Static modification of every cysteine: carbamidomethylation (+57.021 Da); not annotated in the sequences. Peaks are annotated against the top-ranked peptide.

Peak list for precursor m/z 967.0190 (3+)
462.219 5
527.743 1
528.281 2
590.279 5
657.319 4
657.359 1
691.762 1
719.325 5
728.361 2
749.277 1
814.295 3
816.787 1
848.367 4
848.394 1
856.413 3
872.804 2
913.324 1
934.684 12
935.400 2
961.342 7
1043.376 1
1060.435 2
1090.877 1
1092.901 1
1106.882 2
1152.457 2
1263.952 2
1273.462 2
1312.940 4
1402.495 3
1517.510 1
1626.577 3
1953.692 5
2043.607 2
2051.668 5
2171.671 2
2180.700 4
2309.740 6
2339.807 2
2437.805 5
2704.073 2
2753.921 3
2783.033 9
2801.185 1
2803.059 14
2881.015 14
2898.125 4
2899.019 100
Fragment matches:
y4: 462.219
y5: 590.279
y6: 719.325
y7: 848.367
y10: 1273.462
y11: 1402.495
y12: 1517.510
y13²⁺: 816.787
y16: 2043.607
y17: 2171.671
b5: 528.281
b6: 657.319
b7: 728.361
b8: 856.413
b10: 1152.457
b12²⁺: 691.762
b13²⁺: 749.277
b14: 1626.577
b17: 2051.668
b18: 2180.700
b18²⁺: 1090.877
b19: 2309.740
b20: 2437.805
y9-H3PO4: 1060.435
y23-NH3: 2753.921
b10-H3PO4²⁺: 527.743
b17-H3PO4: 1953.692
b20-H3PO4: 2339.807
precursor-NH3³⁺: 961.342
precursor: 2899.019
Assignment: KAQEAEAQS(ph)EDDDEDT(ph)EEEQGEEK, very high
PTMs: phosphorylation on S9 and phosphorylation on T16 | Monoisotopic mass: 2898.0125 Da | Mass error: +7.8 ppm | Matched intensity: 72% | Source protein: Nucleolar MIF4G domain-containing protein 1 (NOM1, Q5C9Z4) | Position in protein: 272-295 | Species: Homo sapiens | Measured neutral mass: 2898.035 Da

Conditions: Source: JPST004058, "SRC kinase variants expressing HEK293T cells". The biological material was derived from Homo sapiens. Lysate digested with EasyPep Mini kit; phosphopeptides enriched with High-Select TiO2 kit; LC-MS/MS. Conditions of this sample: strain: HEK293T; material: cell lysate; extract: TiO2 phosphopeptide enrichment. Peptides were produced with trypsin as the protease.